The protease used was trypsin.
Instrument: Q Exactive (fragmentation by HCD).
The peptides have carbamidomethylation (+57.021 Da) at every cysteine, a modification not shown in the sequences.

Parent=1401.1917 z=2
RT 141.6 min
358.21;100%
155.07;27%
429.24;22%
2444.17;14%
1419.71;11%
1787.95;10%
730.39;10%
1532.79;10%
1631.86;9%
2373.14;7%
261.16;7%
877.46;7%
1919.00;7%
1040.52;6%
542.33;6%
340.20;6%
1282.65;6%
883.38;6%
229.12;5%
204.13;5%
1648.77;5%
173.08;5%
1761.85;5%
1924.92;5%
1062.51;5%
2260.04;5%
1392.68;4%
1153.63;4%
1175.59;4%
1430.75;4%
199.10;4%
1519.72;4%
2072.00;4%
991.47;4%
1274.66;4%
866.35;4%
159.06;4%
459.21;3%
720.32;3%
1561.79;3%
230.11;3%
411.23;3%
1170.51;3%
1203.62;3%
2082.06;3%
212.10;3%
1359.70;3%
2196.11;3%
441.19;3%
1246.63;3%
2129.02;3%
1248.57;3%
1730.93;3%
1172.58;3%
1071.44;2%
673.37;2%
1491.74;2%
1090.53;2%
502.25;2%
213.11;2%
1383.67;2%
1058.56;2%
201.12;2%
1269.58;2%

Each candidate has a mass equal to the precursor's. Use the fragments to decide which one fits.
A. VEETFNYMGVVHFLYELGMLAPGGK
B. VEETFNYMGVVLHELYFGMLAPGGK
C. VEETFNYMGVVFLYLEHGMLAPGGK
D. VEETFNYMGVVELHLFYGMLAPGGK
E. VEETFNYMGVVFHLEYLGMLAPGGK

B. b and y ions matched to peaks: 26 for A, 34 for B, 26 for C, 30 for D and 26 for E.

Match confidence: confident, 99%
Identified fragments: {"201.12": "a2", "204.13": "y2", "212.10": "internal-PGG", "229.12": "b2", "261.16": "y3", "340.20": "y4-H2O", "358.21": "y4", "429.24": "y5", "441.19": "b4-H2O", "459.21": "b4", "542.33": "y6", "673.37": "y7", "720.32": "b6", "730.39": "y8", "866.35": "b7-NH3", "877.46": "y9", "883.38": "b7", "1040.52": "y10", "1071.44": "b9", "1170.51": "b10", "1269.58": "b11", "1282.65": "y12", "1392.68": "parent-NH3²⁺", "1419.71": "y13", "1519.72": "b13", "1532.79": "y14", "1631.86": "y15", "1648.77": "b14", "1730.93": "y16", "1761.85": "b15", "1787.95": "y17", "1919.00": "y18", "1924.92": "b16", "2072.00": "b17", "2082.06": "y19", "2129.02": "b18", "2196.11": "y20", "2260.04": "b19", "2373.14": "b20", "2444.17": "b21"}